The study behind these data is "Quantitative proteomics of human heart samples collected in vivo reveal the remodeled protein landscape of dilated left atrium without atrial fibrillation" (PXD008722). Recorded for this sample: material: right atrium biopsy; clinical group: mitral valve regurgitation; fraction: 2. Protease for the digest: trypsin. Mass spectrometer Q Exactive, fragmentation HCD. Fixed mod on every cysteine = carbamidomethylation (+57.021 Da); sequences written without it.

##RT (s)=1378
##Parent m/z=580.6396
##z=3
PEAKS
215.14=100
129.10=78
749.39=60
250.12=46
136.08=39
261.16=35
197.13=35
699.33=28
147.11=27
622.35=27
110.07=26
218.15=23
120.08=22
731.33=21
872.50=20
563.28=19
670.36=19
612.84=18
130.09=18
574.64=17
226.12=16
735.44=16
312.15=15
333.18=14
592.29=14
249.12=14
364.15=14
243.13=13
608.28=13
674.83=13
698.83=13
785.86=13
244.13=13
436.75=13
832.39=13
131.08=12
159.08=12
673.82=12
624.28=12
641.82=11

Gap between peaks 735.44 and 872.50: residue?
Observed 137.06, residue mass 137.06, matched to histidine (H).

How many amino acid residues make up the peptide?
Its length is 15 residues.

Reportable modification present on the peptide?
Negative.

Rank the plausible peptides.
ELSADSKHHITFINK
Match confidence: secure, 99%

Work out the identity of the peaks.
[(215.14, "a(2)"), (129.10, "y(1)-18"), (749.39, "y(13)(2+)"), (261.16, "y(2)"), (147.11, "y(1)"), (622.35, "y(5)"), (110.07, "Imm-H"), (120.08, "Imm-F"), (872.50, "y(7)"), (670.36, "y(11)(2+)"), (612.84, "y(10)(2+)"), (130.09, "y(1)-17"), (574.64, "prec-18(3+)"), (735.44, "y(6)"), (312.15, "b(3)-18"), (249.12, "TF internal"), (243.13, "b(2)"), (674.83, "b(12)-18(2+)"), (244.13, "y(2)-17"), (436.75, "y(7)(2+)"), (131.08, "y(2)(2+)"), (159.08, "SA internal")]